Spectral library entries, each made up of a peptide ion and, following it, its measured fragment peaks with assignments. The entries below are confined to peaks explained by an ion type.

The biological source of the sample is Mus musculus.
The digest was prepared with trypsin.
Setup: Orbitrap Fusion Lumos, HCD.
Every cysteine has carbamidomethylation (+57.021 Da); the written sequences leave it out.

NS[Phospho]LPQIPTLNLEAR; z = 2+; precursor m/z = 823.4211
175.12; I=4 "y(1)"
184.07; I=2 "b(2)-H3PO4"
198.12; I=3 "int. PQ-CO"
199.11; I=2 "int. PT"
226.12; I=34 "int. PQ"
246.16; I=5 "y(2)"
297.16; I=22 "b(3)-H3PO4"
339.20; I=14 "int. LPQ"
457.26; I=2 "y(8)^2"
522.27; I=9 "b(5)-H3PO4"
602.33; I=4 "y(5)"
626.35; I=7 "y(11)^2"
635.35; I=7 "b(6)-H3PO4"
816.46; I=3 "y(7)"
896.49; I=5 "y(8)-NH3"
913.51; I=100 "y(8)"
1026.60; I=13 "y(9)"
1154.65; I=5 "y(10)"
1251.71; I=51 "y(11)"
Conf.: 99%

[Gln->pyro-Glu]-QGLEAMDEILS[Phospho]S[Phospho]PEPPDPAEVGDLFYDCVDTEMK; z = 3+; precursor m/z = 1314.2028
169.10; I=12 "int. PA"
213.09; I=8 "int. PD"
243.13; I=17 "int. LE"
254.15; I=10 "a(3)"
272.12; I=10 "int. VGD"
278.15; I=30 "y(2)"
282.15; I=21 "b(3)"
298.14; I=30 "int. PAE"
310.14; I=55 "int. PPD"
314.17; I=14 "int. LEA"
376.12; I=8 "int. MDE"
389.18; I=10 "y(3)-H2O"
397.21; I=18 "int. PAEV"
407.20; I=8 "y(3)"
411.19; I=42 "b(4)"
464.22; I=13 "b(5)-H2O"
478.23; I=34 "int. PPDPA"
482.23; I=100 "b(5)"
508.24; I=30 "y(4)"
569.26; I=8 "int. PAEVGD"
607.27; I=48 "int. PPDPAE"
613.26; I=30 "b(6)"
623.27; I=36 "y(5)"
722.34; I=14 "y(6)"
728.30; I=28 "b(7)"
857.33; I=45 "b(8)"
882.37; I=26 "y(7)"
970.42; I=17 "b(9)"
997.40; I=38 "y(8)"
1149.50; I=39 "y(20)^2"
1150.00; I=88 "y(20)^2 13C"
1160.46; I=49 "y(9)"
1307.54; I=34 "y(10)"
1420.61; I=19 "y(11)"
1592.67; I=27 "y(13)"
1593.66; I=29 "y(13) 13C"
Conf.: 99%

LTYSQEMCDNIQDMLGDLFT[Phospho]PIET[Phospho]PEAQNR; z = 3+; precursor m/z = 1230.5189
175.12; I=8 "y(1)"
183.15; I=15 "int. PI-CO"
211.14; I=7 "int. PI"
215.14; I=7 "b(2)"
216.10; I=6 "int. SQ"
244.09; I=9 "int. QD"
247.07; I=5 "int. DM"
286.14; I=11 "int. LGD"
289.16; I=11 "y(2)"
343.16; I=6 "int. DNI"
345.14; I=7 "int. SQE"
357.18; I=5 "int. IQD"
360.19; I=8 "b(3)-H2O"
390.11; I=6 "int. CDN"
417.22; I=19 "y(3)"
471.22; I=5 "int. DNIQ"
488.26; I=30 "y(4)"
503.19; I=5 "int. CDNI"
568.79; I=10 "y(10)-H3PO4^2"
609.26; I=5 "y(10)-NH3^2"
617.78; I=11 "y(10)^2"
659.30; I=11 "y(11)-H3PO4^2"
714.35; I=100 "y(6)"
722.33; I=11 "b(6)"
797.39; I=41 "y(7)-H3PO4"
835.36; I=6 "b(7)-H2O"
853.37; I=5 "b(7)"
875.40; I=6 "y(15)-H3PO4^2"
926.43; I=35 "y(8)-H3PO4"
1006.39; I=11 "y(8)-H2O"
1024.41; I=8 "y(8)"
1039.53; I=7 "y(9)-H3PO4"
1136.57; I=36 "y(10)-H3PO4"
1234.55; I=20 "y(10)"
1242.47; I=7 "b(10)"
1317.58; I=12 "y(11)-H3PO4"
1318.57; I=12 "y(11)-H3PO4 13C"
1355.55; I=7 "b(11)"
1356.55; I=7 "b(11) 13C"
Conf.: 99%

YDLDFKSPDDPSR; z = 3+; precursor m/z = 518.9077
136.08; I=100 "Y immonium"
175.12; I=16 "y(1)"
185.09; I=6 "int. SP"
201.12; I=18 "int. DL-CO"
229.12; I=10 "int. DL"
251.10; I=24 "a(2)"
276.17; I=17 "int. FK"
279.10; I=28 "b(2)"
342.18; I=4 "y(3)-NH3"
343.66; I=5 "y(6)^2"
344.15; I=16 "int. DLD"
359.20; I=73 "y(3)"
363.20; I=7 "int. FKS"
387.18; I=3 "y(7)^2"
391.20; I=4 "int. DFK"
451.22; I=10 "y(8)^2"
474.23; I=19 "y(4)"
478.23; I=6 "int. DFKS"
524.76; I=12 "y(9)^2"
582.27; I=9 "y(10)^2"
589.26; I=9 "y(5)"
638.81; I=10 "y(11)^2"
686.31; I=46 "y(6)"
696.33; I=9 "y(12)^2"
755.33; I=5 "y(7)-H2O"
773.34; I=66 "y(7)"
901.44; I=13 "y(8)"
Conf.: 99%